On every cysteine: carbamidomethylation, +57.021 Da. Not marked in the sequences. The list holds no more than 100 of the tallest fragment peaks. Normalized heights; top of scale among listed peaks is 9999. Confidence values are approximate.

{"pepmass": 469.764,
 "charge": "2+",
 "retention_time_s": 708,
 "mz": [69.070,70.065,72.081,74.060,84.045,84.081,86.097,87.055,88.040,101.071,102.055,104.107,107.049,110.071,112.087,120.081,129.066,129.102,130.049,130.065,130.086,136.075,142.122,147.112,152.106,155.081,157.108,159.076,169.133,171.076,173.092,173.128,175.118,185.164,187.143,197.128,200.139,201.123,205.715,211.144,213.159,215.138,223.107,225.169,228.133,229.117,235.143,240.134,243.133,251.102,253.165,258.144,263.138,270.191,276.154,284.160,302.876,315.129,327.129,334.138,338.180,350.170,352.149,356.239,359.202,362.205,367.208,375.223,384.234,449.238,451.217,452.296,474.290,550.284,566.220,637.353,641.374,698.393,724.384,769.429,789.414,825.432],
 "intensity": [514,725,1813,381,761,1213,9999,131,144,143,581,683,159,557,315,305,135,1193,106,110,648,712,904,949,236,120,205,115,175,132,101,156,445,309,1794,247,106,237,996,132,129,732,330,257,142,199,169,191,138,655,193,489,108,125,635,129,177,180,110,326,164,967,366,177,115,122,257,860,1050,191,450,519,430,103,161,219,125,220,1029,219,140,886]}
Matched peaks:
- y1 +K, 147.112
- y2 +E, 276.154
- y3 +V, 375.223
- y4 +V, 474.290
- y5 +Y, 637.353
- y6 +S, 724.384
- y7 +T, 825.432
- b2 +IT, 215.138
- y1-H2O, 129.102
- y1-NH3, 130.086
- y2-H2O, 258.144
- b2-H2O, 197.128
- b3-H2O, 284.160
- a2, 187.143
- internal-VE-CO, 201.123
- internal-SY-CO, 223.107
- internal-VE, 229.117
- internal-YV-CO, 235.143
- internal-SY, 251.102
- internal-YV, 263.138
- internal-TSY-H2O, 334.138
- internal-SYV, 350.170
- internal-TSY, 352.149
- internal-YVV, 362.205
- internal-SYVV, 449.238
- internal-TSYV, 451.217
- immonium V, 72.081
- immonium T, 74.060
- immonium E-H2O, 84.045
- immonium K-NH3, 84.081
- immonium L/I, 86.097
- immonium E, 102.055
- immonium Y, 136.075
Interpretation: ITSYVVEK [very strong]
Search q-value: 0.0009 | Protein match: Titin (Ttn, A2ASS6) | Observed mass: 937.513 Da

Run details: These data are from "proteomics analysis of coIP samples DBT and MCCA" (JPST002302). Species of origin: Mus musculus. The sample: genotype: wild type; treatment: anti-MCCA antibody pull-down. Protein digestion was performed with trypsin. Instrument: Q Exactive, HCD.